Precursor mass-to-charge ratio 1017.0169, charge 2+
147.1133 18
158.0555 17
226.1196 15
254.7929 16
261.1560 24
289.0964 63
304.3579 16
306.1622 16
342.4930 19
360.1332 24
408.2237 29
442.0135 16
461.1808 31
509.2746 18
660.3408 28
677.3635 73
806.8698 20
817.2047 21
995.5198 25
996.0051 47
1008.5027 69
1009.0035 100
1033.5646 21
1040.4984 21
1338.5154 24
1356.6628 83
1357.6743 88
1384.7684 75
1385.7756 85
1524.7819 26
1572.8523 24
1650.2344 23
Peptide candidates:
- (+43.01)-NMATSTPVARGGGLPATFNK	99%
Mods: carbamylation on the N-terminus | Calculated mass: 2032.0160 Da | Precursor mass error: +1.6 ppm | Protein's organism: Homo sapiens | Observed mass: 2032.019 Da
Peak labels:
y1	147.11
b1	158.06
y2	261.16
b2	289.10
b3	360.13
y3	408.22
b4	461.18
y4	509.27
y6-NH3	660.34
y6	677.36
parent-NH3^2	1008.50
parent-NH3^2 iso1	1009.00
b14	1356.66
b14 iso1	1357.67
y14	1384.77
y14 iso1	1385.78
y16	1572.85

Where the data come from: Taxonomy: Homo sapiens. Sample conditions: strain: U2OS; treatment: hydroxyurea; time: 2 h; extract: His10-SUMO-2 conjugate purification (denaturing). The protease used was trypsin. The experiment used HCD for fragmentation.